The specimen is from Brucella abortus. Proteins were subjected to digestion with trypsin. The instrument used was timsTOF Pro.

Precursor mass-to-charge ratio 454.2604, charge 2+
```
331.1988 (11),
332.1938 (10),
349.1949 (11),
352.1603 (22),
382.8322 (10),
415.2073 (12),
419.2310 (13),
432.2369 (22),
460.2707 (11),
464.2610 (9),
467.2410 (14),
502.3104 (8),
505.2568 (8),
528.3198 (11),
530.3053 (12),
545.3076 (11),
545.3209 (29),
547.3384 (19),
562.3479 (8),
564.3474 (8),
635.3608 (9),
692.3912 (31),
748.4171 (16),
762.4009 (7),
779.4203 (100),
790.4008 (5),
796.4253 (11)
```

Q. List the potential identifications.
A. KSFIAWR (prob. 0.99)

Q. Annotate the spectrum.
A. y6 779.4203, y5 692.3912, y4 545.3209, y3 432.2369, SFIA internal 419.2310, b5-NH3 530.3053, y3-NH3 415.2073, y6-NH3 762.4009

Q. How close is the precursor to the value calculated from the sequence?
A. Taking 454.2611 as the calculated m/z, the error equals -1.5 ppm.

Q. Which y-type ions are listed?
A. y3, y4, y5 and y6.

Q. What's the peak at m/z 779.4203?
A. m/z 779.4203, ion y6, the last 6 residues (SFIAWR), charge 1+.

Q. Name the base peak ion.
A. The ion at m/z 779.4203 is y6, corresponding to the last 6 residues (SFIAWR), charge 1+.